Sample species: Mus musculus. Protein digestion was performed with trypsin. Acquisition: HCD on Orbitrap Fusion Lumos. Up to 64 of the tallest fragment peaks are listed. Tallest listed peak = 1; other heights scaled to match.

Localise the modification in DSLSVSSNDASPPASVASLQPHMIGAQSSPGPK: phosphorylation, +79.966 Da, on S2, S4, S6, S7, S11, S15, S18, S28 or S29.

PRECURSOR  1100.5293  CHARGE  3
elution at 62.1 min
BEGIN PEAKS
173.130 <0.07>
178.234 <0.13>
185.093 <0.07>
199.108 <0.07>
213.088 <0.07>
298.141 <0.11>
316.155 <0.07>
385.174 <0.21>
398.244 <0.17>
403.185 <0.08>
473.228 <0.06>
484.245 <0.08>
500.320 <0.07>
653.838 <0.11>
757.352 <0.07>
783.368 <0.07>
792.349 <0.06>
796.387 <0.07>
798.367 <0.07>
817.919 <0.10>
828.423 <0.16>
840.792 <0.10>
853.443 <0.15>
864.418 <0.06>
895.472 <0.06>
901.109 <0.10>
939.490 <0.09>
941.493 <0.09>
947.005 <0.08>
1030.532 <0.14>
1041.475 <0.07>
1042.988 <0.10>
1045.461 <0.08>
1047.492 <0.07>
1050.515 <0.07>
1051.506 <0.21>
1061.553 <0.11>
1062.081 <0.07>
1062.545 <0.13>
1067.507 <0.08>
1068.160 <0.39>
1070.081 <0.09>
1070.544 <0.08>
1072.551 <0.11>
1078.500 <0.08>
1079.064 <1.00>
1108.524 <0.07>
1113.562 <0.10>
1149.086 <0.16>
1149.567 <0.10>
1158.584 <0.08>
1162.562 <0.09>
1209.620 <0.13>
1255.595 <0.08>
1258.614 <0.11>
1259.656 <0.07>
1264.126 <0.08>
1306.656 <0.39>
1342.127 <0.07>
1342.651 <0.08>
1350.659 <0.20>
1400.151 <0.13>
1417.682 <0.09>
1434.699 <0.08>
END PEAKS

The modified site is S11, giving DSLSVSSNDAS(ph)PPASVASLQPHMIGAQSSPGPK. Take y23^2+ at 1162.562 and y25^2+ at 1255.595: this evidence fits S11 and not S7. Placement on S11 fits y21^2+ at 1030.532 and y22^2+ at 1079.064; placement on S15 does not. When tested against y23^2+ at 1162.562 and y25^2+ at 1255.595, the placement at S11 holds and the placement at S6 does not.

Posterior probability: 90%
Fragment assignments: 185.093 [int SP], 298.141 [b3-18], 316.155 [b3], 385.174 [b4-18], 398.244 [y4], 403.185 [b4], 484.245 [b5-18], 653.838 [y13^2+], 817.919 [y16^2+], 828.423 [y9], 853.443 [y17^2+], 941.493 [y10], 1030.532 [y21^2+], 1045.461 [b11-98], 1070.544 [y22-17^2+], 1072.551 [y11], 1079.064 [y22^2+], 1113.562 [y23-98^2+], 1149.086 [y24-98^2+], 1162.562 [y23^2+], 1209.620 [y12], 1255.595 [y25^2+], 1306.656 [y13], 1350.659 [y28-98^2+], 1417.682 [y14-17], 1434.699 [y14]